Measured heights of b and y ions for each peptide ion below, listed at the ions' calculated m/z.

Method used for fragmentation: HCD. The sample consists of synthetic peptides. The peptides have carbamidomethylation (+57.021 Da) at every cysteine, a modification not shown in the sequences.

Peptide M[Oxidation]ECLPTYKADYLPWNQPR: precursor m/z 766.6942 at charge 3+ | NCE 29
175.12; 1.0 <y1>
272.17; 5.0 <y2>
277.09; 12.0 <b2>
399.21; 27.0 <y6^2>
400.23; 2.0 <y3>
437.12; 23.0 <b3>
455.75; 2.0 <y7^2>
514.27; 10.0 <y4>
550.20; 8.0 <b4>
613.27; 6.0 <b10^2>
694.36; 3.0 <y11^2>
694.80; 1.0 <b11^2>
700.35; 11.0 <y5>
775.89; 2.0 <y12^2>
797.41; 100.0 <y6>
826.41; 1.0 <y13^2>
874.94; 20.0 <y14^2>
910.49; 9.0 <y7>
911.36; 2.0 <b7>
931.48; 4.0 <y15^2>
1011.50; 6.0 <y16^2>
1073.55; 7.0 <y8>
1076.02; 2.0 <y17^2>
1188.58; 7.0 <y9>
1225.52; 3.0 <b10>
1259.62; 9.0 <y10>
1387.71; 2.0 <y11>
1501.67; 1.0 <b12>

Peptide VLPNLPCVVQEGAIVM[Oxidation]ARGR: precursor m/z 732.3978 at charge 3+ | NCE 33
175.12; 2.0 <y1>
213.16; 7.0 <b2>
424.26; 2.0 <b4>
538.29; 1.0 <y10^2>
602.32; 3.0 <y11^2>
651.85; 7.0 <y12^2>
701.39; 5.0 <y13^2>
781.40; 9.0 <y14^2>
829.93; 100.0 <y15^2>
886.47; 14.0 <y16^2>
943.49; 11.0 <y17^2>
992.02; 25.0 <y18^2>

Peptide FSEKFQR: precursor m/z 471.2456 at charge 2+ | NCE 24
175.12; 12.8 <y1>
235.11; 22.1 <b2>
289.67; 8.1 <y4^2>
303.18; 9.3 <y2>
354.20; 23.3 <y5^2>
364.15; 4.7 <b3>
397.71; 100.0 <y6^2>
450.25; 46.5 <y3>
492.25; 3.5 <b4>
578.34; 30.2 <y4>
639.31; 2.3 <b5>
707.38; 30.2 <y5>
767.37; 2.3 <b6>
794.42; 18.6 <y6>

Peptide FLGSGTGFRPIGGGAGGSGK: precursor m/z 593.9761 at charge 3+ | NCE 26
261.16; 12.0 <b2>
318.18; 2.0 <b3>
405.21; 1.0 <b4>
580.81; 1.0 <y13^2>
609.32; 5.0 <y14^2>
647.31; 1.0 <y9>
659.85; 4.0 <y15^2>
688.36; 11.0 <y16^2>
731.87; 9.0 <y17^2>
760.39; 100.0 <y10>
816.93; 8.0 <y19^2>

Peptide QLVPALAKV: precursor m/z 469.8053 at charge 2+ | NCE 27
118.09; 3.0 <y1>
242.15; 22.0 <b2>
246.18; 12.0 <y2>
299.70; 76.0 <y6^2>
317.22; 9.0 <y3>
341.22; 18.0 <b3>
349.23; 5.0 <y7^2>
411.27; 8.0 <b8^2>
430.30; 6.0 <y4>
501.34; 6.0 <y5>
598.39; 100.0 <y6>
693.43; 2.0 <b7>
697.46; 28.0 <y7>
810.54; 3.0 <y8>

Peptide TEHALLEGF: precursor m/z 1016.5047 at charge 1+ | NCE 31
368.16; 63.0 <b3>
439.19; 100.0 <b4>
552.28; 88.0 <b5>
665.36; 42.0 <b6>
786.41; 15.0 <y7>
794.40; 21.0 <b7>
851.43; 6.0 <b8>

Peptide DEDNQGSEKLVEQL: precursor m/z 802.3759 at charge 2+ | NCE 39
132.10; 38.5 <y1>
245.08; 100.0 <b2>
260.16; 24.1 <y2>
360.10; 44.6 <b3>
389.20; 4.8 <y3>
474.15; 31.3 <b4>
602.21; 22.9 <b5>
659.23; 6.0 <b6>
729.45; 4.8 <y6>
746.26; 4.8 <b7>
875.30; 7.2 <b8>
1002.55; 3.6 <y9>
1116.48; 15.7 <b10>
1215.55; 2.4 <b11>

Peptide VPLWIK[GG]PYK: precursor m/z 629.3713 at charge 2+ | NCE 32
147.11; 15.0 <y1>
197.13; 37.0 <b2>
310.18; 7.0 <y2>
310.21; 13.0 <b3>
407.23; 65.0 <y3>
474.77; 6.0 <y6^2>
496.29; 10.0 <b4>
531.31; 3.0 <y7^2>
579.84; 73.0 <y8^2>
609.38; 4.0 <b5>
649.37; 55.0 <y4>
762.45; 47.0 <y5>
851.51; 5.0 <b6>
948.53; 100.0 <y6>
1061.61; 58.0 <y7>
1158.67; 17.0 <y8>

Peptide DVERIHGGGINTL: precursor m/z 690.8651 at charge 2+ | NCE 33
132.10; 5.0 <y1>
215.10; 7.0 <b2>
233.15; 24.0 <y2>
344.15; 2.0 <b3>
347.19; 7.0 <y3>
375.70; 8.0 <b6^2>
404.21; 8.0 <b7^2>
432.72; 17.0 <b8^2>
461.23; 100.0 <b9^2>
500.25; 28.0 <b4>
517.77; 34.0 <b10^2>
574.79; 93.0 <b11^2>
583.82; 2.0 <y11^2>
613.33; 19.0 <b5>
625.32; 17.0 <b12^2>
631.34; 3.0 <y7>
633.35; 2.0 <y12^2>
750.39; 43.0 <b6>
768.40; 6.0 <y8>
807.41; 7.0 <b7>
864.43; 5.0 <b8>
921.45; 17.0 <b9>
1034.54; 15.0 <b10>
1037.59; 1.0 <y10>
1148.58; 8.0 <b11>
1166.63; 2.0 <y11>

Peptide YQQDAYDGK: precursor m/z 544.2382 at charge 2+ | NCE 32
204.13; 54.0 <y2>
292.13; 72.0 <b2>
319.16; 47.0 <y3>
420.19; 8.0 <b3>
462.71; 6.0 <y8^2>
482.22; 22.0 <y4>
553.26; 35.0 <y5>
668.29; 49.0 <y6>
796.35; 100.0 <y7>
924.41; 15.0 <y8>

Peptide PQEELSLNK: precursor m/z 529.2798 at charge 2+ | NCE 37
147.11; 41.0 <y1>
226.12; 100.0 <b2>
261.16; 54.0 <y2>
355.16; 34.0 <b3>
374.24; 15.0 <y3>
461.27; 38.0 <y4>
484.20; 28.0 <b4>
574.36; 19.0 <y5>
597.29; 17.0 <b5>
684.32; 14.0 <b6>
703.40; 25.0 <y6>
832.44; 80.0 <y7>
960.50; 57.0 <y8>

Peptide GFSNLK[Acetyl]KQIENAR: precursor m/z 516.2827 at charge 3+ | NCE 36
175.12; 17.0 <y1>
205.10; 33.0 <b2>
246.16; 9.0 <y2>
292.13; 7.0 <b3>
360.20; 37.0 <y3>
429.74; 19.0 <y7^2>
489.24; 90.0 <y4>
514.80; 41.0 <y8^2>
519.26; 2.0 <b5>
571.34; 30.0 <y9^2>
602.33; 73.0 <y5>
628.36; 15.0 <y10^2>
671.88; 65.0 <y11^2>
689.36; 2.0 <b6>
730.38; 100.0 <y6>
858.48; 91.0 <y7>
945.52; 7.0 <b8>
1028.58; 39.0 <y8>
1141.67; 9.0 <y9>